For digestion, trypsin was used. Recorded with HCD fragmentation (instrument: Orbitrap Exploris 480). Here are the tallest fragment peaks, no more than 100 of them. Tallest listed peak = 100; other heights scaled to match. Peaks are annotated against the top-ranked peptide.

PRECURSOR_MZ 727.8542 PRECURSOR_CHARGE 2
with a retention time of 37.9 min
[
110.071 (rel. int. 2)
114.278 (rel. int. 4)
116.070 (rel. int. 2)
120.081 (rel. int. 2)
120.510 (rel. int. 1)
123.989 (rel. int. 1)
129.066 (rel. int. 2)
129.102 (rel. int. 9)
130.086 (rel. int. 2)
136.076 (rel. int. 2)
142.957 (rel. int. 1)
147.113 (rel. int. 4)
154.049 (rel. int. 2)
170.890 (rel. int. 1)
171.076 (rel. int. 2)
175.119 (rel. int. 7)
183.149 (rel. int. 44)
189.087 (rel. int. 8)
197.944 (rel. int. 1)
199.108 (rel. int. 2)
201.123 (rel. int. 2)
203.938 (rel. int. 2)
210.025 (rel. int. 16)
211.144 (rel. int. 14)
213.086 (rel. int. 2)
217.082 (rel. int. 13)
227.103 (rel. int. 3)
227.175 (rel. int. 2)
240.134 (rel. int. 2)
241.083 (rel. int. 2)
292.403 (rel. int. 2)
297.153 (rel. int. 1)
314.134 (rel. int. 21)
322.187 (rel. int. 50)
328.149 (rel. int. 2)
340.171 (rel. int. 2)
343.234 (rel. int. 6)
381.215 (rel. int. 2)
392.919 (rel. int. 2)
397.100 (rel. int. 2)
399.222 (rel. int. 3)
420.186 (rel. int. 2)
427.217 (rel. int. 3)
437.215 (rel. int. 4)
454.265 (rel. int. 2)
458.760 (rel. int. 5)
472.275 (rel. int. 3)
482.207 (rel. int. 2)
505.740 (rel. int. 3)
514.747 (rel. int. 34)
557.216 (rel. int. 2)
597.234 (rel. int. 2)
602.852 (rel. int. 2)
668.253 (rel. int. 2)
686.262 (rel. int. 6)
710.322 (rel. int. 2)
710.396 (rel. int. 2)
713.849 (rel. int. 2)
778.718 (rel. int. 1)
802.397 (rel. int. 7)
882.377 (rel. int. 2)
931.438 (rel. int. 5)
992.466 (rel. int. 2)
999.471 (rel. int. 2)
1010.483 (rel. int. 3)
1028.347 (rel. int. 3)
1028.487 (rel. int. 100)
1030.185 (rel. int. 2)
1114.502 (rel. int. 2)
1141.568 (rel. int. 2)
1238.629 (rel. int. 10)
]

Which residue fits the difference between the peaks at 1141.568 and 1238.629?
The match is proline (P): gap 97.061, residue mass 97.053.

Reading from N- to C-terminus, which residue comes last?
Lysine, K.

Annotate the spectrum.
y1 +K 147.11; y3 +PV 343.23; y4 +E 472.28; y7 +TND 802.40; y8 +E 931.44; y9 +P 1028.49; y9^2 514.75; y10 +I 1141.57; y11 +P 1238.63; b2 +SE 217.08; b3 +P 314.13; b4 +I 427.22; y1-H2O 129.10; y1-NH3 130.09; y4-H2O 454.27; y9-H2O 1010.48; y9-H2O^2 505.74; a2 189.09; a4 399.22; int(PI-CO) 183.15; int(EP-CO) 199.11; int(PI) 211.14; int(EP) 227.10; int(PET) 328.15; int(PETND) 557.22; int(PETNDE) 686.26

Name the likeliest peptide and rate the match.
SEPIPETNDEPVK (confidence 0.99)

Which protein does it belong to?
Protein disulfide-isomerase (LOC100788687, I1KAB7, Glycine max), residues 367 to 379.